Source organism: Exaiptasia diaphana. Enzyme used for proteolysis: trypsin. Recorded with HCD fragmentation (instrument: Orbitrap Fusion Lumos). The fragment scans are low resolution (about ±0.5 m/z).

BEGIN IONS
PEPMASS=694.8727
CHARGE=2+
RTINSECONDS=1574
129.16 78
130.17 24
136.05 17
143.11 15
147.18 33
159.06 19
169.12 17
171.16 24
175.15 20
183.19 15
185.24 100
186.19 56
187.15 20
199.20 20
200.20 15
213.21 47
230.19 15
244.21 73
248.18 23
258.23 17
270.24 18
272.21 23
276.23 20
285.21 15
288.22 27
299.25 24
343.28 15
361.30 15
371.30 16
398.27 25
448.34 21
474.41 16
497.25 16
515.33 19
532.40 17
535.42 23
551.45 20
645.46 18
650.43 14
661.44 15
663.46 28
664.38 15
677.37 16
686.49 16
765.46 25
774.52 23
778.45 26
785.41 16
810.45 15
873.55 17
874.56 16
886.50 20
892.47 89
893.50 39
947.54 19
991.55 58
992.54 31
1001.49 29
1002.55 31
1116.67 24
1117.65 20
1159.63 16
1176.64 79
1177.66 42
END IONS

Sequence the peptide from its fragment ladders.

The precursor at m/z 694.8727 with charge 2+ has a neutral mass of 1387.731 Da.

y ions in order from the C-terminus, measured from water plus a proton (19.018):
y1 147.18: +128.16 = K/Q
y2 248.18: +101.00 = T
y3 361.30: +113.12 = L/I
y4 448.34: +87.04 = S
y5 535.42: +87.08 = S
y6 663.46: +128.04 = K/Q
y7 778.45: +114.99 = D
y8 892.47: +114.02 = N
y9 991.55: +99.08 = V
y11 1176.64: +185.09 = maybe A + N, or G + K/Q; order not shown
From the last y ion up to MH+: 212.10 = maybe D + P, or L/I + V; order not shown

Start at 1.007 (a proton) and follow the b series from the N-terminus:
b2 213.21: +212.20 = maybe D + P, or L/I + V; order not shown
b3 270.24: +57.03 = G
b4 398.27: +128.03 = K/Q
b5 497.25: +98.98 = V

What the steps support is [212.20]G(K/Q)VND(K/Q)SSLT(K/Q); they leave the rest open. L is written for L/I.

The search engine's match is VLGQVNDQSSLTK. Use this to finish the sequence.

Gap 212.20 -> VL (212.152)
The peptide's calculated mass is 1387.731 Da.

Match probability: 99%
Peak annotations: 129.16 is y_1-H2O, 147.18 is y_1, 185.24 is a_2, 213.21 is b_2, 230.19 is y_2-H2O, 248.18 is y_2, 270.24 is b_3, 343.28 is y_3-H2O, 361.30 is y_3, 398.27 is b_4, 448.34 is y_4, 497.25 is b_5, 535.42 is y_5, 645.46 is y_12²⁺ or y_6-H2O, 663.46 is y_6, 664.38 is y_6+i, 778.45 is y_7, 892.47 is y_8, 893.50 is y_8+i, 991.55 is y_9, 992.54 is y_9+i, 1159.63 is y_11-NH3, 1176.64 is y_11, 1177.66 is y_11+i